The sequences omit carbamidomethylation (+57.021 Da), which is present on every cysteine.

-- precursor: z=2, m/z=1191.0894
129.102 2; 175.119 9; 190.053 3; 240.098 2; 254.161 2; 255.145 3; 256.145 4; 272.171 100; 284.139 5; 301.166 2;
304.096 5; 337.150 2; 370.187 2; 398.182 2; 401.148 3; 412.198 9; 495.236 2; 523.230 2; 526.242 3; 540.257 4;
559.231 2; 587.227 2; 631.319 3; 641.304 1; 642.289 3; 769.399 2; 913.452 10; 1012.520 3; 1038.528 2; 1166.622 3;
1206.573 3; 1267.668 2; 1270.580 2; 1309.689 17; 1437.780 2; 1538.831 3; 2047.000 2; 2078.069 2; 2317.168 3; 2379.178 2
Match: [Acetyl]-M[Oxidation]NPWQQTKPTVVPANPFDPR (0.99)
Precursor mass error: +0.4 ppm | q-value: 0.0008 | Precursor neutral mass: 2380.164 Da
What each peak is:
129.102 2 <unassigned>; 175.119 9 <y1>; 190.053 3 <b1>; 240.098 2 <b2-CH4SO>; 254.161 2 <y2-H2O>; 255.145 3 <y2-NH3>; 256.145 4 <internal PW-CO>; 272.171 100 <y2>; 284.139 5 <internal PW>; 301.166 2 <unassigned>;
304.096 5 <b2>; 337.150 2 <b3-CH4SO>; 370.187 2 <unassigned>; 398.182 2 <internal NPW>; 401.148 3 <b3>; 412.198 9 <internal PWQ>; 495.236 2 <unassigned>; 523.230 2 <b4-CH4SO>; 526.242 3 <internal NPWQ>; 540.257 4 <internal PWQQ>;
559.231 2 <a4>; 587.227 2 <b4>; 631.319 3 <y5>; 641.304 1 <internal PWQQT>; 642.289 3 <internal PANPFD>; 769.399 2 <internal PWQQTK>; 913.452 10 <y8>; 1012.520 3 <y9>; 1038.528 2 <unassigned>; 1166.622 3 <unassigned>;
1206.573 3 <unassigned>; 1267.668 2 <unassigned>; 1270.580 2 <b10>; 1309.689 17 <y12>; 1437.780 2 <y13>; 1538.831 3 <y14>; 2047.000 2 <unassigned>; 2078.069 2 <y18>; 2317.168 3 <unassigned>; 2379.178 2 <unassigned>

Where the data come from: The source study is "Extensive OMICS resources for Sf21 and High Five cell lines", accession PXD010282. The study covers Spodoptera frugiperda and Trichoplusia ni. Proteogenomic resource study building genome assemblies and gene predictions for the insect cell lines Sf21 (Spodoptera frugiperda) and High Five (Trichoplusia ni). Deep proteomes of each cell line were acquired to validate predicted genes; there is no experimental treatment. The sample: strain: Sf21; material: cells; extract: tryptic peptides, high pH reversed-phase prefractionated; method: MaxQuant Andromeda peak list, HCD FTMS. The proteins were cleaved with trypsin. Note that fragments of known charge are reported as if singly charged.